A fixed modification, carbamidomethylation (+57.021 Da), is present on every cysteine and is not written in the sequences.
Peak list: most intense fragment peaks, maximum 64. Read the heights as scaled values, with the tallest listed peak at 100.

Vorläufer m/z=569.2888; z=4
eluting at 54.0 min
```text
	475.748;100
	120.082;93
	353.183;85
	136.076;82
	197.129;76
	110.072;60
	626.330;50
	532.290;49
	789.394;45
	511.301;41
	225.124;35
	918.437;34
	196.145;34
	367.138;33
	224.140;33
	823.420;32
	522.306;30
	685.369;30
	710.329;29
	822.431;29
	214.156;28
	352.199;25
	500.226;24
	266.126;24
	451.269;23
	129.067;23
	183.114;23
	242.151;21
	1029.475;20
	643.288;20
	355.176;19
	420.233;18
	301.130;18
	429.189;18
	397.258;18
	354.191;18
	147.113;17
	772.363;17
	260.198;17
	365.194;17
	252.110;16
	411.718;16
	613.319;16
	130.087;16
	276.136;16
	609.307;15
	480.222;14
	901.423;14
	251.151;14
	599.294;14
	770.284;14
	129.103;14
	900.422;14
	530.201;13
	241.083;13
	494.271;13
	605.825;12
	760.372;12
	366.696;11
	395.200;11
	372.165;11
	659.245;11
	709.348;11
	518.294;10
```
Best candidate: QLQVAYHQLFQEYDNHIK [probable]
Formula: C104H152N28O30; Calculated mass: 2273.1229 Da; Precursor mass error: +1.4 ppm; Share of listed intensity explained: 79%; Species: Homo sapiens; Neutral mass: 2273.126 Da; Residues whose order the peaks leave open: Q1-L2, Q3-Q11
Ion assignments: 110.072 (immonium H); 120.082 (immonium F); 129.103 (y1-H2O); 130.087 (y1-NH3); 136.076 (immonium Y); 147.113 (y1); 214.156 (a2); 224.140 (b2-H2O); 225.124 (b2-NH3); 242.151 (b2); 251.151 (internal HI); 252.110 (internal NH); 260.198 (y2); 266.126 (internal HQ); 276.136 (internal FQ); 301.130 (internal YH); 352.199 (b3-H2O); 353.183 (b3-NH3); 365.194 (internal NHI); 367.138 (internal DNH); 395.200 (y6++); 397.258 (y3); 411.718 (b7-H2O++); 429.189 (internal YHQ); 451.269 (b4-H2O); 475.748 (b8-H2O++); 480.222 (internal DNHI); 494.271 (y4-NH3); 500.226 (internal AYHQ); 511.301 (y4); 522.306 (b5-H2O); 530.201 (internal YDNH); 532.290 (b9-H2O++); 605.825 (b10-H2O++); 609.307 (y5-NH3); 626.330 (y5); 685.369 (b6-H2O); 709.348 (y11-NH3++); 772.363 (y6-NH3); 789.394 (y6); 822.431 (b7-H2O); 823.420 (b7-NH3); 900.422 (y7-H2O); 901.423 (y7-H2O iso1); 918.437 (y7); 1029.475 (y8-NH3)

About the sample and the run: The sample was sourced from Homo sapiens. MS2 fragmentation method: HCD.